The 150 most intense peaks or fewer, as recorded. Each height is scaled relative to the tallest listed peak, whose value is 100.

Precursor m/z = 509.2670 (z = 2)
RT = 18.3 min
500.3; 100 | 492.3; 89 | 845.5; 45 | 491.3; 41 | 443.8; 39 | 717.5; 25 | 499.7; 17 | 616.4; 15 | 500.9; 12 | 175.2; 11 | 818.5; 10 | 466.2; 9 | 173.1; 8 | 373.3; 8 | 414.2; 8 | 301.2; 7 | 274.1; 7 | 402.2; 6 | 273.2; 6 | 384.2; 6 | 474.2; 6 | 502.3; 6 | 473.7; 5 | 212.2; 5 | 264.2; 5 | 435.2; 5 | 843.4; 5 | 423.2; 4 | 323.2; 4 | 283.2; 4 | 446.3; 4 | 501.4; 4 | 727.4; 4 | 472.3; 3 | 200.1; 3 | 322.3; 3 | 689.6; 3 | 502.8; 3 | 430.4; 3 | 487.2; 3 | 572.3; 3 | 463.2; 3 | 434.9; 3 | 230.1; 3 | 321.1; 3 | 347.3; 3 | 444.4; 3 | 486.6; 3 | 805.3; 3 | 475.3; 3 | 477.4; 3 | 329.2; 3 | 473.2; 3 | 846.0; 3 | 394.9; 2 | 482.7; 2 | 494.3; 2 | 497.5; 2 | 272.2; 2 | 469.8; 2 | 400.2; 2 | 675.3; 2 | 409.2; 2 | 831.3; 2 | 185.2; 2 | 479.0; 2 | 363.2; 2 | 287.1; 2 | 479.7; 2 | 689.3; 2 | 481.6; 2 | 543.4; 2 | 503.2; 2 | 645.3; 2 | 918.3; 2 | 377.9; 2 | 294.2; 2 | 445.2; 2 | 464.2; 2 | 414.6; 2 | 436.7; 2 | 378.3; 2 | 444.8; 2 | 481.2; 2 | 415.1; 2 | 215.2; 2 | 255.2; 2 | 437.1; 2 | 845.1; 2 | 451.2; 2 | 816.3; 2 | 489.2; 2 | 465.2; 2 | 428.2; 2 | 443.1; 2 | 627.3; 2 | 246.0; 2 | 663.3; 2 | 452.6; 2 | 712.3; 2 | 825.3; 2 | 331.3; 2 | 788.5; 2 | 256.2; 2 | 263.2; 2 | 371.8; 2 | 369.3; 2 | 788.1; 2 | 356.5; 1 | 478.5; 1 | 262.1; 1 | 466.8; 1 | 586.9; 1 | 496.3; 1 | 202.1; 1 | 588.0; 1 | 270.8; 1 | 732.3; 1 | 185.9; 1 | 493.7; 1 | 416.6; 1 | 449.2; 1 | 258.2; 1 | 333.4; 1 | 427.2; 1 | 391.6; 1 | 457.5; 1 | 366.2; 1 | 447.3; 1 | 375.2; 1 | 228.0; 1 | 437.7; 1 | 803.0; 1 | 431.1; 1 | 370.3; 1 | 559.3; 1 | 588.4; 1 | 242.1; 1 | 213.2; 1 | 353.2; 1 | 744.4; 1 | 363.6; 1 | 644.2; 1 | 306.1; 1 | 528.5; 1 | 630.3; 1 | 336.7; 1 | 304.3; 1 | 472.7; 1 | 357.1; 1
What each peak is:
173.1  b2
175.2  y1
212.2  b3-H2O
230.1  b3
273.2  a4
283.2  b4-H2O
301.2  b4
373.3  y3
402.2  b5
500.3  precursor-H2O++
502.3  y4
616.4  y5
645.3  b7
717.5  y6
727.4  b8-NH3
843.4  b9
845.5  y8
Rank 1: ATGATNEVVR (0.99)
PTMs: none
Precursor mass error: -5.5 ppm
Bonds covered: 7 of 9
From protein: NADP-dependent oxidoreductase domain-containing protein (AB1Y20_004004, A0AB34J866)
Protein positions: 71-80
Organism: Prymnesium parvum
Observed mass: 1016.519 Da
Stretches of unproven order: A1-T2

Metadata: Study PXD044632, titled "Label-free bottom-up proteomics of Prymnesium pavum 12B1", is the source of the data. Organism of origin: Prymnesium parvum. The sample: strain: 12B1; material: lyophilized cell pellet; extract: tryptic peptides (urea/SDS lysate). Cleaved with trypsin. Mass spectrometer: Orbitrap Fusion. Fragmentation method: CID. The fragment scans are low resolution (about ±0.5 m/z).